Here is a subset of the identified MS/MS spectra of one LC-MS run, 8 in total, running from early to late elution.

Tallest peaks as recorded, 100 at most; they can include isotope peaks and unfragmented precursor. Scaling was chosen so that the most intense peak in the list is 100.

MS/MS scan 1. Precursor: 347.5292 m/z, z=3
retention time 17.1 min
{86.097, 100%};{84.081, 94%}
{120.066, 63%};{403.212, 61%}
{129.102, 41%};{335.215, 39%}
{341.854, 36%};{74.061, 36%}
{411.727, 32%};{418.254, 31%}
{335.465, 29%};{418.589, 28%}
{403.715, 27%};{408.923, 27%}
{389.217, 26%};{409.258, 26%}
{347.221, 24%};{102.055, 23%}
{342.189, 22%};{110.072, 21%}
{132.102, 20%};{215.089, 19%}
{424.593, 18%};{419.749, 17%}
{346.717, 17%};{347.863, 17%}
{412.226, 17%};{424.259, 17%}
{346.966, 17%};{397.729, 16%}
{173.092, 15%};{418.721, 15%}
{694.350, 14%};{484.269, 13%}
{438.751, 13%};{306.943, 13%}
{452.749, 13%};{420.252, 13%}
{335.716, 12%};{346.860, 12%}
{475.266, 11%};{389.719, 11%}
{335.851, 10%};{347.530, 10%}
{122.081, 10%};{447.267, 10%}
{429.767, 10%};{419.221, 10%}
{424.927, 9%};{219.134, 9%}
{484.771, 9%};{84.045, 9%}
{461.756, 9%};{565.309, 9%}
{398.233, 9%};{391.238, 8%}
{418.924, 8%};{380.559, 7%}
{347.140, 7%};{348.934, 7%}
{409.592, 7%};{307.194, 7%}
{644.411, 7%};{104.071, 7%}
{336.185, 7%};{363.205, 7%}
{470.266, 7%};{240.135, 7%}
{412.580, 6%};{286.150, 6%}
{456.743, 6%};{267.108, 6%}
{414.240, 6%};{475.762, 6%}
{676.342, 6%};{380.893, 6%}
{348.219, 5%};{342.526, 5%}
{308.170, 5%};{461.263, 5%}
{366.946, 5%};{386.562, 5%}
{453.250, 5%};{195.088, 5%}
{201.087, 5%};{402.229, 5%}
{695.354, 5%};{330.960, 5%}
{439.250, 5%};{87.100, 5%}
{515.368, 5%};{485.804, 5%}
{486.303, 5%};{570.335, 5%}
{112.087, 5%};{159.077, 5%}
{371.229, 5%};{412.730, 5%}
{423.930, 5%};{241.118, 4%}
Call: KEKGLEHVT (98%)
What each peak is:
120.07 → y1
219.13 → y2
456.74 → y8 2+
411.73 → b7 2+
461.26 → b8 2+
102.06 → y1-H2O
240.14 → b2-H2O
241.12 → b2-NH3
403.21 → b7-NH3 2+
452.75 → b8-NH3 2+
341.85 → precursor-NH3 3+
347.53 → precursor 3+
74.06 → imm T
84.05 → imm E-H2O
84.08 → imm K-NH3
86.10 → imm L/I
110.07 → imm H
87.10 → imm L/I M+1
342.19 → precursor-NH3 3+ M+1
342.53 → precursor-NH3 3+ M+2
403.72 → b7-NH3 2+ M+1
412.23 → b7 2+ M+1
412.73 → b7 2+ M+2
453.25 → b8-NH3 2+ M+1

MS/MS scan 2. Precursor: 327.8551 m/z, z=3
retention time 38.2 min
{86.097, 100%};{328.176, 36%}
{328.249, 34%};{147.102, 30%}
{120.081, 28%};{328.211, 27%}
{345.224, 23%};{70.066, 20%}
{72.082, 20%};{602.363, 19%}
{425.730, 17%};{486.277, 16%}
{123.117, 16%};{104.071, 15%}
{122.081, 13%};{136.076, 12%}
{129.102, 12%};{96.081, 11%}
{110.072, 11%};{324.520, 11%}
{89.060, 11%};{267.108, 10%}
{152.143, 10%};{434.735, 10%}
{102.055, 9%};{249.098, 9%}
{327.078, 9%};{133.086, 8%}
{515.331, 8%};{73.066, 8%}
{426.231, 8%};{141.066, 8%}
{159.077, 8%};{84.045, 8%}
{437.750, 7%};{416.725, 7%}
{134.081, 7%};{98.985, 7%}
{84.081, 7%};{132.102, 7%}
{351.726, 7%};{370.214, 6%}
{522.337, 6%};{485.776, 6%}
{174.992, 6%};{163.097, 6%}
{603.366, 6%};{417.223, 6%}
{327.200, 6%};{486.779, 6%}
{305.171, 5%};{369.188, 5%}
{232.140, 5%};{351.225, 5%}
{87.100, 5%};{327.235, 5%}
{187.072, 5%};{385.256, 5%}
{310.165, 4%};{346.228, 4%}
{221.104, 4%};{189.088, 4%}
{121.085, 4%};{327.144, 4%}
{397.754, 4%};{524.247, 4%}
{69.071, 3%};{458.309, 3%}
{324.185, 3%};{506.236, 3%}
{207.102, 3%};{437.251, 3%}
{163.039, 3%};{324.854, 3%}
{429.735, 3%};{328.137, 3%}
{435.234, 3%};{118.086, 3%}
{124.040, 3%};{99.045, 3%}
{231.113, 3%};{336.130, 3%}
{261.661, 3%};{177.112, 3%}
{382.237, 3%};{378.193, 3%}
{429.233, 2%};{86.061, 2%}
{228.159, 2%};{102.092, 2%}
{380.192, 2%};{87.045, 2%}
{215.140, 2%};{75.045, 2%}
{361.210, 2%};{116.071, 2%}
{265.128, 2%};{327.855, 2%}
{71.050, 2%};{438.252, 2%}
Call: LEHSGIGRI (99%)
What each peak is:
132.10 → y1
345.22 → y3
458.31 → y4
515.33 → y5
602.36 → y6
370.21 → y7 2+
434.74 → y8 2+
380.19 → b3
524.25 → b5
425.73 → b8 2+
361.21 → y7-H2O 2+
506.24 → b5-H2O
310.17 → b6-H2O 2+
416.73 → b8-H2O 2+
215.14 → a2
327.86 → precursor 3+
84.05 → imm E-H2O
86.10 → imm L/I
102.06 → imm E
110.07 → imm H
87.10 → imm L/I M+1
346.23 → y3 M+1
417.22 → b8-H2O 2+ M+1
426.23 → b8 2+ M+1
435.23 → y8 2+ M+1
603.37 → y6 M+1

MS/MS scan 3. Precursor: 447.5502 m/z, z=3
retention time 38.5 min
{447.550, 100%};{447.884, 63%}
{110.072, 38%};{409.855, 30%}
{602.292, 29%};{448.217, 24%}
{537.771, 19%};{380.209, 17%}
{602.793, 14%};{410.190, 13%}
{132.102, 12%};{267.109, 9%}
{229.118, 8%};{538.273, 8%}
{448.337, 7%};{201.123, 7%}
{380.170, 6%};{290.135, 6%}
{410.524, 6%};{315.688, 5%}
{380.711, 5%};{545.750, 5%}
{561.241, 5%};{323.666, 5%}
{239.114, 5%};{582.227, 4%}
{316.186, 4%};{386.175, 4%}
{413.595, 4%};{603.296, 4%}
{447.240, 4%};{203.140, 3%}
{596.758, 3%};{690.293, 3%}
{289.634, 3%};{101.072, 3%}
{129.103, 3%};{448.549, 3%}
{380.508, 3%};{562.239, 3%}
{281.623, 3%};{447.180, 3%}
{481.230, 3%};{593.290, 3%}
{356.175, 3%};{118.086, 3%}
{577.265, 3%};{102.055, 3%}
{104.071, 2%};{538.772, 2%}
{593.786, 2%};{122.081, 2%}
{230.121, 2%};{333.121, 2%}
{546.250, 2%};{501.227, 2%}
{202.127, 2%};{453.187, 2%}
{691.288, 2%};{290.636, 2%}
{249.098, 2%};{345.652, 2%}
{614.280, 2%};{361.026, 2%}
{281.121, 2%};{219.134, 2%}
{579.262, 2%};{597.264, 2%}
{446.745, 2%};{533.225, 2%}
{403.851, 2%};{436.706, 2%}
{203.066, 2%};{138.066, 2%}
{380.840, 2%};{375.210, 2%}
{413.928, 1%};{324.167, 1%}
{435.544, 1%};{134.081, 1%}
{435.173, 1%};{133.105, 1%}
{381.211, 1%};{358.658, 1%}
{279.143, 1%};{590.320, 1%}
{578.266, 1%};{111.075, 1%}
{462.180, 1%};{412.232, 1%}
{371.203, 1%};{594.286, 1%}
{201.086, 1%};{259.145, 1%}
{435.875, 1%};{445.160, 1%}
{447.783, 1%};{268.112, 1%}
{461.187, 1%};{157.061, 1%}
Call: HEWEERRDAL (99%)
What each peak is:
132.10 → y1
203.14 → y2
315.69 → y5 2+
380.21 → y6 2+
537.77 → y8 2+
602.29 → y9 2+
267.11 → b2
453.19 → b3
582.23 → b4
371.20 → y6-H2O 2+
593.29 → y9-H2O 2+
249.10 → b2-H2O
561.24 → b8-NH3 2+
596.76 → b9-NH3 2+
239.11 → a2
447.55 → precursor 3+
102.06 → imm E
110.07 → imm H
111.08 → imm H M+1
133.11 → y1 M+1
268.11 → b2 M+1
316.19 → y5 2+ M+1
380.71 → y6 2+ M+1
381.21 → y6 2+ M+2
447.88 → precursor 3+ M+1
448.22 → precursor 3+ M+2
448.55 → precursor 3+ M+3
538.27 → y8 2+ M+1
538.77 → y8 2+ M+2
593.79 → y9-H2O 2+ M+1
594.29 → y9-H2O 2+ M+2
597.26 → b9-NH3 2+ M+1
602.79 → y9 2+ M+1
603.30 → y9 2+ M+2

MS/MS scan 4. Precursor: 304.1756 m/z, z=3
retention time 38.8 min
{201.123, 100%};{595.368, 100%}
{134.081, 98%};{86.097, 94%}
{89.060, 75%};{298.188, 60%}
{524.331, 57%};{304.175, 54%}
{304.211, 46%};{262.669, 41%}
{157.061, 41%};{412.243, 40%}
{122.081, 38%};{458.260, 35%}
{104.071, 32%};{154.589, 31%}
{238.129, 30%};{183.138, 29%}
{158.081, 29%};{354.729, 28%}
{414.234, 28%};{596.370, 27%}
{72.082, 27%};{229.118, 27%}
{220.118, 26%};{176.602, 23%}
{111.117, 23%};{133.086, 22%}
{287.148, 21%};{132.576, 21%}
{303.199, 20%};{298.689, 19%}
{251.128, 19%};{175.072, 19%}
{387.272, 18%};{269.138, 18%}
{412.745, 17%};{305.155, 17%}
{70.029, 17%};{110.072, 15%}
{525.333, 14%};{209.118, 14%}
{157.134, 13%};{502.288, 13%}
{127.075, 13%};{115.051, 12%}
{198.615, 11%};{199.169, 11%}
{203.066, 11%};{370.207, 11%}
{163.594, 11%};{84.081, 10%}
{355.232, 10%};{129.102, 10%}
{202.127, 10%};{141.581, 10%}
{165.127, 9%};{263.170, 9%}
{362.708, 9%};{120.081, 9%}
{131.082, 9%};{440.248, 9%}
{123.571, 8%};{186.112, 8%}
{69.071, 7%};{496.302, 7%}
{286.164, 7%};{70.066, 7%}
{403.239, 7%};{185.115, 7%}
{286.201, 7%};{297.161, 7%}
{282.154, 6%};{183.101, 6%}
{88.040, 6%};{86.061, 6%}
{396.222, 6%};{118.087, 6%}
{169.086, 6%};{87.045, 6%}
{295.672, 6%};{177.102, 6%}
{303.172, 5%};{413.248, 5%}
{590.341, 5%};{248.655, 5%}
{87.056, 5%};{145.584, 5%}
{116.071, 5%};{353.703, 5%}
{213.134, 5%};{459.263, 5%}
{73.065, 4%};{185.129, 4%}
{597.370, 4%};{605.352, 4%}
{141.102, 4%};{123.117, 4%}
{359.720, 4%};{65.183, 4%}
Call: SDIAHRIV (99%)
What each peak is:
118.09 → y1
387.27 → y3
524.33 → y4
262.67 → y4 2+
595.37 → y5
298.19 → y5 2+
354.73 → y6 2+
412.24 → y7 2+
203.07 → b2
403.24 → y7-H2O 2+
175.07 → a2
304.18 → precursor 3+
72.08 → imm V
86.10 → imm L/I
88.04 → imm D
110.07 → imm H
263.17 → y4 2+ M+1
298.69 → y5 2+ M+1
355.23 → y6 2+ M+1
412.75 → y7 2+ M+1
413.25 → y7 2+ M+2
525.33 → y4 M+1
596.37 → y5 M+1
597.37 → y5 M+2

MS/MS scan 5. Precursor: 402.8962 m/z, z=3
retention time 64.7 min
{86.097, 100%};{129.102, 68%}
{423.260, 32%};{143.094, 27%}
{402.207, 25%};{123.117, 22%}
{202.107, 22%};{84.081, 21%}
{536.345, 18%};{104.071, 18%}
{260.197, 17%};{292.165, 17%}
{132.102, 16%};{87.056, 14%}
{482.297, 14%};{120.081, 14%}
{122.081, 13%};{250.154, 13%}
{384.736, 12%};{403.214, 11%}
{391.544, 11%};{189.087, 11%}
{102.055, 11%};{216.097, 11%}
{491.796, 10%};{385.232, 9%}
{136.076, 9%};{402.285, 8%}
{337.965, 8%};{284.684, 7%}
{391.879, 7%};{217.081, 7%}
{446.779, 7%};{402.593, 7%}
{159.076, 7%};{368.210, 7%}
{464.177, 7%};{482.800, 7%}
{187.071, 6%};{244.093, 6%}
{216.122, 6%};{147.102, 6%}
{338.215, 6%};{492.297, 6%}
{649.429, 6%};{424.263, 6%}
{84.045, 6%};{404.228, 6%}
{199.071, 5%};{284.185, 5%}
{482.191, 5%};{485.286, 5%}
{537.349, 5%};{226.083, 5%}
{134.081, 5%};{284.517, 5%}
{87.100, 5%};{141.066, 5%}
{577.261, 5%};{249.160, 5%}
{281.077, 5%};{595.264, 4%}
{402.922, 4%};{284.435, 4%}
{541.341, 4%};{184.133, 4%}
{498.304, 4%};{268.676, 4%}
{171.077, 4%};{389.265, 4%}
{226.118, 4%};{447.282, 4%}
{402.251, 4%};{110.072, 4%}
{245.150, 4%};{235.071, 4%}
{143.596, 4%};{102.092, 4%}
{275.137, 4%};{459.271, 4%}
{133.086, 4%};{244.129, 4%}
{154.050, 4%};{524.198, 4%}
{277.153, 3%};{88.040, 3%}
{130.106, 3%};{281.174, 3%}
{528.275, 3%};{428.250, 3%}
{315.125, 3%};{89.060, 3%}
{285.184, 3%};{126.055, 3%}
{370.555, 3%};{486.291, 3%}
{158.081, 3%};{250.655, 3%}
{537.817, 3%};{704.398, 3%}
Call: NEADKIIYKL (99%)
What each peak is:
132.10 → y1
260.20 → y2
423.26 → y3
536.35 → y4
268.68 → y4 2+
649.43 → y5
389.27 → y6 2+
446.78 → y7 2+
482.30 → y8 2+
244.09 → b2
537.82 → y9-H2O 2+
226.08 → b2-H2O
87.06 → a1
216.10 → a2
428.25 → int(ADKI)
84.05 → imm E-H2O
84.08 → imm K-NH3
86.10 → imm L/I
88.04 → imm D
102.06 → imm E
136.08 → imm Y
87.10 → imm L/I M+1
424.26 → y3 M+1
447.28 → y7 2+ M+1
482.80 → y8 2+ M+1
537.35 → y4 M+1

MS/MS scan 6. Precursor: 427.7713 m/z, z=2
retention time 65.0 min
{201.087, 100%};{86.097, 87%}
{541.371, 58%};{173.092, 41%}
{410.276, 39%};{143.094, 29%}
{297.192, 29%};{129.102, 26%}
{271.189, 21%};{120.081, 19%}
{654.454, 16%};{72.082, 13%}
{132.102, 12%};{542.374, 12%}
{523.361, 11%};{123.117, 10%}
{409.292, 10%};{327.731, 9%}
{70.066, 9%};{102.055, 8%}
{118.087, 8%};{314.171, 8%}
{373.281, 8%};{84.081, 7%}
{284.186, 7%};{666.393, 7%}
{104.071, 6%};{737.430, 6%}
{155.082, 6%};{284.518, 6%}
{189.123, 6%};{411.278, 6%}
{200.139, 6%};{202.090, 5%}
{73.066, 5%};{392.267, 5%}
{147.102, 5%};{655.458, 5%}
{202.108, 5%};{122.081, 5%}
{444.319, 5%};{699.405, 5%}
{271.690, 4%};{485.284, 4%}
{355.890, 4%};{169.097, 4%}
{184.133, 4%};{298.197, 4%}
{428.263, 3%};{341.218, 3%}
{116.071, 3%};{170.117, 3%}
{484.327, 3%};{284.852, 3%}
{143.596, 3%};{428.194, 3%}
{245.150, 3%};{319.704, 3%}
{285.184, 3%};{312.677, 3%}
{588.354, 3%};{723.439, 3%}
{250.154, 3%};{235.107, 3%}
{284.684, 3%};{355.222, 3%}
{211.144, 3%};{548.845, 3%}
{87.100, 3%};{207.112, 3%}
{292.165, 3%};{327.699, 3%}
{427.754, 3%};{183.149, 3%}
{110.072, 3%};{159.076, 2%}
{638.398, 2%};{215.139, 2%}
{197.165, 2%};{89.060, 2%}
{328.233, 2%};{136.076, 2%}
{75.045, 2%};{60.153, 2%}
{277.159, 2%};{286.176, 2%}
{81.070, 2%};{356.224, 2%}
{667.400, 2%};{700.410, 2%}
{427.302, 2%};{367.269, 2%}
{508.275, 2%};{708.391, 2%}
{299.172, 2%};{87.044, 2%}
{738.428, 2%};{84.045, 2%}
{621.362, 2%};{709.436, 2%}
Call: AELPAKIL (99%)
What each peak is:
132.10 → y1
373.28 → y3
444.32 → y4
541.37 → y5
271.19 → y5 2+
654.45 → y6
327.73 → y6 2+
201.09 → b2
314.17 → b3
723.44 → b7
173.09 → a2
286.18 → a3
169.10 → int(PA)
183.15 → int(LP-CO)
200.14 → int(AK)
211.14 → int(LP)
297.19 → int(PAK)
410.28 → int(LPAK)
70.07 → imm P
84.05 → imm E-H2O
84.08 → imm K-NH3
86.10 → imm L/I
102.06 → imm E
87.10 → imm L/I M+1
202.09 → b2 M+1
271.69 → y5 2+ M+1
298.20 → int(PAK) M+1
328.23 → y6 2+ M+1
411.28 → int(LPAK) M+1
542.37 → y5 M+1
655.46 → y6 M+1

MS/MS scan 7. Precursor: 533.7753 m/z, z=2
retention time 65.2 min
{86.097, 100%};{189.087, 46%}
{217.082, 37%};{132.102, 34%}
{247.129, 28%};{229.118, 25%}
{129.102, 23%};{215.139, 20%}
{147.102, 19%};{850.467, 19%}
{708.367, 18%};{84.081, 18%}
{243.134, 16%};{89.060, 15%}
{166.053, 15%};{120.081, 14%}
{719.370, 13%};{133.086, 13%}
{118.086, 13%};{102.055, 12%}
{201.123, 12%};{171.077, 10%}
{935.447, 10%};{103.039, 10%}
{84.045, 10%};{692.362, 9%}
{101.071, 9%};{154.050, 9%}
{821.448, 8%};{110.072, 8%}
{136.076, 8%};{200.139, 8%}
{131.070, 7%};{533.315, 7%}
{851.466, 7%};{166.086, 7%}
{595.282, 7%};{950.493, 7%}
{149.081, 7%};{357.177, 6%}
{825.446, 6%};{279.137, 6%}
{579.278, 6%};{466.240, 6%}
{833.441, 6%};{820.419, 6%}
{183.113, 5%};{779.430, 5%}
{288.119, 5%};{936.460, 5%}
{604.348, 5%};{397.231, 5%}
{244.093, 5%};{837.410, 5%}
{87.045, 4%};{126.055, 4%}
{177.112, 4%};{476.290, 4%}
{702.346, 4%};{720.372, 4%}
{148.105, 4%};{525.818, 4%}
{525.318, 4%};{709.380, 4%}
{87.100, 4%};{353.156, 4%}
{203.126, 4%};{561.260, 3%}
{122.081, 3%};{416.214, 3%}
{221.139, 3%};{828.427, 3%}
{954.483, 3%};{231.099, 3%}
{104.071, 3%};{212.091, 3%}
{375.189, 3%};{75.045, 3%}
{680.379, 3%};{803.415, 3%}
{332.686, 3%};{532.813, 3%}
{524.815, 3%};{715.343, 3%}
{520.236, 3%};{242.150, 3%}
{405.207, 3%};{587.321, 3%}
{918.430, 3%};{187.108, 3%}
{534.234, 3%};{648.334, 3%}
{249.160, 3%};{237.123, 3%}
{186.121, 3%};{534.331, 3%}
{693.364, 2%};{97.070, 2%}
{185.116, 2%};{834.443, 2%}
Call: SEAKYLQDL (99%)
What each peak is:
132.10 → y1
247.13 → y2
375.19 → y3
779.43 → y6
850.47 → y7
217.08 → b2
288.12 → b3
416.21 → b4
579.28 → b5
692.36 → b6
820.42 → b7
935.45 → b8
229.12 → y2-H2O
357.18 → y3-H2O
833.44 → y7-NH3
189.09 → a2
200.14 → int(AK)
242.15 → int(LQ)
244.09 → int(QD)
476.29 → int(AKYL)
520.24 → int(YLQD)
84.05 → imm E-H2O
84.08 → imm K-NH3
86.10 → imm L/I
101.07 → imm Q
102.06 → imm E
136.08 → imm Y
87.10 → imm L/I M+1
693.36 → b6 M+1
834.44 → y7-NH3 M+1
851.47 → y7 M+1

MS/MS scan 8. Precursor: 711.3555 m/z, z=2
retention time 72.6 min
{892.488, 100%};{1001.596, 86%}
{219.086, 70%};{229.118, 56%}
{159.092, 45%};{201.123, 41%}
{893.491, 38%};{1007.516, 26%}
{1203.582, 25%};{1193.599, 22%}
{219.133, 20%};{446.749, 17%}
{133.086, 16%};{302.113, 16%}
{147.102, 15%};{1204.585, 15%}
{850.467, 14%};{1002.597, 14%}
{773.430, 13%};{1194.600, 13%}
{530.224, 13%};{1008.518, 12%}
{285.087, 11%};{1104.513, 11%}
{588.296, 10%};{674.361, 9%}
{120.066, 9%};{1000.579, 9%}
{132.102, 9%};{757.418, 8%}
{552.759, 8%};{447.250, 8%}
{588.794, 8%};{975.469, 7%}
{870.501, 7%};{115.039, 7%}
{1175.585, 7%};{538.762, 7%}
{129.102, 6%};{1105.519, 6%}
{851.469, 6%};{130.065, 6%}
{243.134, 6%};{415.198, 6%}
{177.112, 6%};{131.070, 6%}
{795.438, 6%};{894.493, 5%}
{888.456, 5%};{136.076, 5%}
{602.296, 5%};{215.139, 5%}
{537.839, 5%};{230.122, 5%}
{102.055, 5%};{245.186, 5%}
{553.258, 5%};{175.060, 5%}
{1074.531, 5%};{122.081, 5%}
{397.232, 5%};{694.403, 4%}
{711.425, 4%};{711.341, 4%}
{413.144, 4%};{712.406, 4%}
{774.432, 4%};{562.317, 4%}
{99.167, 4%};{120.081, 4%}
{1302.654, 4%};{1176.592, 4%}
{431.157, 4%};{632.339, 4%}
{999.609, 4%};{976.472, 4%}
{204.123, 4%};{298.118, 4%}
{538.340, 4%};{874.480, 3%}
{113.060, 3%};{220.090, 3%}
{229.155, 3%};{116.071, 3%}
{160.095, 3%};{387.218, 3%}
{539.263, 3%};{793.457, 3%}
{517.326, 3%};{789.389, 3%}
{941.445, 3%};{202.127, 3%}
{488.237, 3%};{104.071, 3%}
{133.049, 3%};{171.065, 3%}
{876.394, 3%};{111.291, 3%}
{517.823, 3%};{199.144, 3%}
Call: VEWDPTGRYVVT (99%)
What each peak is:
120.07 → y1
219.13 → y2
795.44 → y7
892.49 → y8
446.75 → y8 2+
1007.52 → y9
1193.60 → y10
229.12 → b2
415.20 → b3
530.22 → b4
941.45 → b8
1104.51 → b9
552.76 → b9 2+
1203.58 → b10
602.30 → b10 2+
1302.65 → b11
102.06 → y1-H2O
874.48 → y8-H2O
1175.59 → y10-H2O
588.30 → y10-H2O 2+
201.12 → a2
199.14 → int(VV)
302.11 → int(WD)
413.14 → int(EWD-H2O)
431.16 → int(EWD)
674.36 → int(PTGRYV)
136.08 → imm Y
159.09 → imm W
160.10 → imm W M+1
202.13 → a2 M+1
230.12 → b2 M+1
447.25 → y8 2+ M+1
553.26 → b9 2+ M+1
588.79 → y10-H2O 2+ M+1
893.49 → y8 M+1
894.49 → y8 M+2
1008.52 → y9 M+1
1105.52 → b9 M+1
1176.59 → y10-H2O M+1
1194.60 → y10 M+1
1204.59 → b10 M+1

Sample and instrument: Organism of origin: Homo sapiens. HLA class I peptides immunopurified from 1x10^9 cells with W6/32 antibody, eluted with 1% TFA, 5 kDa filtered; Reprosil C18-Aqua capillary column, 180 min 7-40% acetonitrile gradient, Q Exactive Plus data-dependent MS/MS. Experimental condition: strain: HMy2.C1R transfected with HLA-B*40:02; material: B lymphoblastoid cells; extract: HLA class I-bound peptides (W6/32 immunoaffinity, acid elution). These are peptides measured without any protease digest. Method used for fragmentation: HCD.